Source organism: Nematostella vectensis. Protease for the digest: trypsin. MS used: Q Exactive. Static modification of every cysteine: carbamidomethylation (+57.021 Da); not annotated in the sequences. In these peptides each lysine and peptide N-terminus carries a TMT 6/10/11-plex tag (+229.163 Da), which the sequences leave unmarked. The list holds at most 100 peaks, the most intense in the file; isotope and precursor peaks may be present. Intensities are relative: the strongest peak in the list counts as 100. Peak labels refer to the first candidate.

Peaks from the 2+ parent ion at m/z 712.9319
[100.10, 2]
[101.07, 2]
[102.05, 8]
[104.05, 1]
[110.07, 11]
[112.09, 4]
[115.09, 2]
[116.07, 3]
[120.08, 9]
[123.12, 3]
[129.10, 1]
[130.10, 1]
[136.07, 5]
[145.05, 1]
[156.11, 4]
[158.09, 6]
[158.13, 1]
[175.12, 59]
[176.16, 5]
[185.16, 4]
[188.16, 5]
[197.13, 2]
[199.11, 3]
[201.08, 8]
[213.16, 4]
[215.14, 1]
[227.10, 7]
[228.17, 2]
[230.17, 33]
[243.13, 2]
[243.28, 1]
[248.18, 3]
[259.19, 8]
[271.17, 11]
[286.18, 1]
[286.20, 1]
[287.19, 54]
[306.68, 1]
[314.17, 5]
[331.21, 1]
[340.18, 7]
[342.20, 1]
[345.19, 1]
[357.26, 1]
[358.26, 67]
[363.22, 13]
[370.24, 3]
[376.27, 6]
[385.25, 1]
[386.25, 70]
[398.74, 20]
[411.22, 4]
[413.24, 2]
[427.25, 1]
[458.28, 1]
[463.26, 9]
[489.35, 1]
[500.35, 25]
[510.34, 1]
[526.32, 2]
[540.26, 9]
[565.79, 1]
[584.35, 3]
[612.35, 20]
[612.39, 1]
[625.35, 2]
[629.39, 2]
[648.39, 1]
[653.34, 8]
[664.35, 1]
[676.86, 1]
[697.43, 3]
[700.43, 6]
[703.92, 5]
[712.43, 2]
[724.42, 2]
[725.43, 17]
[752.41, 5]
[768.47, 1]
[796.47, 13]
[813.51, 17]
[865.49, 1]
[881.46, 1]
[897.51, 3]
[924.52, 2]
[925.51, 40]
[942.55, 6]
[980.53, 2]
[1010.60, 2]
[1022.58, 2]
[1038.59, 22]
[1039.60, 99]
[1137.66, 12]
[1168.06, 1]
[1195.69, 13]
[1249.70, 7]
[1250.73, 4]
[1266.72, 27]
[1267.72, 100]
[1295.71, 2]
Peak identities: 175.12 [y(1)], 500.35 [y(4)], 629.39 [y(5)], 700.43 [y(6)], 813.51 [y(7)], 942.55 [y(8)], 1039.60 [y(9)], 287.19 [b(1)], 386.25 [b(2)], 612.35 [b(4)], 725.43 [b(5)], 796.47 [b(6)], 925.51 [b(7)], 1038.59 [b(8)], 1137.66 [b(9)], 1250.73 [b(10)], 158.09 [y(1)-NH3], 271.17 [y(2)-NH3], 370.24 [y(3)-NH3], 1022.58 [y(9)-NH3], 259.19 [a(1)], 358.26 [a(2)], 584.35 [a(4)], 697.43 [a(5)], 768.47 [a(6)], 897.51 [a(7)], 1010.60 [a(8)], 703.92 [precursor-H2O^2+], 185.16 [int LV-CO], 197.13 [int VP], 199.11 [int PE-CO], 201.08 [int AE], 213.16 [int LV], 215.14 [int EI-CO], 227.10 [int PE], 243.13 [int EI], 314.17 [int EIA], 340.18 [int PEI], 342.20 [int ELV], 411.22 [int PEIA], 413.24 [int AELV], 427.25 [int IAEL], 540.26 [int PEIAE], 653.34 [int PEIAEL], 102.05 [imm E], 112.09 [imm R-NH3], 230.17 [intact tag]
Plausible peptides:
* GVPEIAELVLR | almost certain
Chemical formula: C62[13C]4H114N15[15N]O18
Monoisotopic mass: 1423.8602 Da
Backbone bonds with an ion: 10 of 10
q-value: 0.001
Source protein: CobW/HypB/UreG nucleotide-binding domain-containing protein (NEMVEDRAFT_v1g110033, A7S9M1)
Residues: 217-227
Observed mass: 1423.849 Da